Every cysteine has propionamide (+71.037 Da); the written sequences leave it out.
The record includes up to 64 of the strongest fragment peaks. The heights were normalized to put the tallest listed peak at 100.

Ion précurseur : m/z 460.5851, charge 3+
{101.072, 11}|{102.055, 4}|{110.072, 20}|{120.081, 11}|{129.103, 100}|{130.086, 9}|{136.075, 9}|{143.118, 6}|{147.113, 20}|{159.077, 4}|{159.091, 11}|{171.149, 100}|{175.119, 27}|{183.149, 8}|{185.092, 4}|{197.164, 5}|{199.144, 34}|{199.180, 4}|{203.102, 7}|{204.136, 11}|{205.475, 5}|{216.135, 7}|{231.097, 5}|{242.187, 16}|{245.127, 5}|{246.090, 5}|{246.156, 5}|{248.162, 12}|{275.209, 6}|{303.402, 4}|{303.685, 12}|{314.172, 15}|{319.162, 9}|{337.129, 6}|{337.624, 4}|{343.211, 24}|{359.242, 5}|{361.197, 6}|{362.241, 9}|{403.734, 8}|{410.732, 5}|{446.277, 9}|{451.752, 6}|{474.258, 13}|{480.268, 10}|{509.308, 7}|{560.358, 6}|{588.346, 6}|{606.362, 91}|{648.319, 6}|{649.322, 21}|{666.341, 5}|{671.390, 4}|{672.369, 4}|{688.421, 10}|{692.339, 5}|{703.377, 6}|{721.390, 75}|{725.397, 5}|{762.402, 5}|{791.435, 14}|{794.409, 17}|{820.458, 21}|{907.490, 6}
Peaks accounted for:
- 175.119: y1
- 246.156: y2
- 343.211: y3
- 480.268: y4
- 666.341: y5
- 794.409: y7
- 907.490: y8
- 649.322: y5-NH3
- 110.072: immonium H
- 159.091: immonium W
Call: KVACIGAWHPAR
ID confidence: 99%
Formula: C62H98N20O14S; Precursor error: +3.1 ppm; Intensity explained: 16%; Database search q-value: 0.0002; Observed mass: 1378.733 Da; Residues the ladder does not order: K1-C4, G6-A7

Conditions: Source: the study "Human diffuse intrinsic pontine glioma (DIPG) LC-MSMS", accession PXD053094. Organism(s): Homo sapiens. Recorded for this sample: material: anti-Flag immunoprecipitate from whole-cell lysate; extract: Flag affinity pull-down, SDS-PAGE gel bands. Peptides were produced with trypsin as the protease. Measured on Q Exactive HF (HCD).